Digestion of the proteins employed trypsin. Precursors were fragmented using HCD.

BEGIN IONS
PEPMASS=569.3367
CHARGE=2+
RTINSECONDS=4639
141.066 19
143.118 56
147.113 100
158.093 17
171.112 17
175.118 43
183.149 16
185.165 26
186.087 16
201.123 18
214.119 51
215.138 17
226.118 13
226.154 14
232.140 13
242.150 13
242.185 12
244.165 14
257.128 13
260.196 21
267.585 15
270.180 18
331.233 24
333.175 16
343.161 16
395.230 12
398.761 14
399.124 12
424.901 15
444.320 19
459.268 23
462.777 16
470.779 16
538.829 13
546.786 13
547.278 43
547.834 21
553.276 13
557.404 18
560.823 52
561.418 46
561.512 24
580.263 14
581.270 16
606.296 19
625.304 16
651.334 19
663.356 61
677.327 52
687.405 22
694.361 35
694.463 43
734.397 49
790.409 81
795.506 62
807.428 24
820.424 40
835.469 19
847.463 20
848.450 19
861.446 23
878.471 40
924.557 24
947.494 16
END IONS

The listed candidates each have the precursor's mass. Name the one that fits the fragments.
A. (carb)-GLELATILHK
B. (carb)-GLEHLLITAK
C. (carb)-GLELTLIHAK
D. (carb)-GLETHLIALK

D

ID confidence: confident
Annotated peaks: {"y1": 147.113, "b2": 214.119, "y2-H2O": 242.185, "y2": 260.196, "y3": 331.233, "b3": 343.161, "y4": 444.320, "y8²⁺": 462.777, "a5": 553.276, "y5": 557.404, "p-NH3²⁺": 560.823, "b5": 581.270, "b6": 694.361, "y6": 694.463, "y7": 795.506, "b7": 807.428, "b8": 878.471, "y8": 924.557}